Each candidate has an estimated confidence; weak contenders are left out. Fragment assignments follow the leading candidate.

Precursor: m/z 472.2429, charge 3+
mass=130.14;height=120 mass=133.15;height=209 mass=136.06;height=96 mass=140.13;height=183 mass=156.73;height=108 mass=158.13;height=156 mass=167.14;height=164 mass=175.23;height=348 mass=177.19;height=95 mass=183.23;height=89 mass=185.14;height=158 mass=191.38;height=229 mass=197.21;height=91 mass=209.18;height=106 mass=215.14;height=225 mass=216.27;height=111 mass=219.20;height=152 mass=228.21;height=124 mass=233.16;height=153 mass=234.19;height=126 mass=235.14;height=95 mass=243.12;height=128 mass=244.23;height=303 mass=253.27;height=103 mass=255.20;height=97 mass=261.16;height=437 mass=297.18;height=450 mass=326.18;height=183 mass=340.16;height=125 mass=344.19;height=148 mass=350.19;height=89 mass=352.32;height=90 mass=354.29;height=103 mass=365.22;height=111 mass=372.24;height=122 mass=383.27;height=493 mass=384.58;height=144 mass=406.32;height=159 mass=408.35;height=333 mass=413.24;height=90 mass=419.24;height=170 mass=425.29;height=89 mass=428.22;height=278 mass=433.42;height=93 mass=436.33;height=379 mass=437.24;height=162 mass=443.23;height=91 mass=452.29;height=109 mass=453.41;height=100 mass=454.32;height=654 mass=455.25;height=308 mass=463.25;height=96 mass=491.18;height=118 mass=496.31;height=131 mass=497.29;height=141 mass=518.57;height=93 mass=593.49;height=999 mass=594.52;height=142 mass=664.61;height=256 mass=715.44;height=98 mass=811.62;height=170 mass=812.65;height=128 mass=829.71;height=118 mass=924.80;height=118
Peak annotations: y1 +R = 175.23, y2 2+ +H = 156.73, y3 +A = 383.27, y4 +L = 496.31, y5 +P = 593.49, y6 +A = 664.61, y7 +F = 811.62, y7 2+ = 406.32, y5 M+1 = 594.52
ID: ETMEIFAPLAHR
Assignment confidence: confident, 99%
Modified residues: none | Molecular formula: C63H99N17O18S | Precursor mass error: -0.4 ppm | Matched intensity: 24% | Cleavages seen: 7 of 11 | Protein: GTP pyrophosphokinase (DR_1838, Q9RTC7) | Precursor neutral mass: 1413.707 Da | Order taken from the database: E1-I5

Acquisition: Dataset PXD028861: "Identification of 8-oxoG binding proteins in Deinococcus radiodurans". Origin (species): Deinococcus radiodurans R1 = ATCC 13939 = DSM 20539. Sample details: strain: R1 (ATCC 13939); material: whole-cell lysate; genotype: wild type; treatment: 8-oxoG-modified RNA bait; medium: TGY; time: harvested at OD600 0.8; extract: RNA affinity pull-down eluate. The peptides come from proteins digested with trypsin. Fragmentation: HCD. Low-resolution MS/MS; allow 0.5 m/z on fragment masses.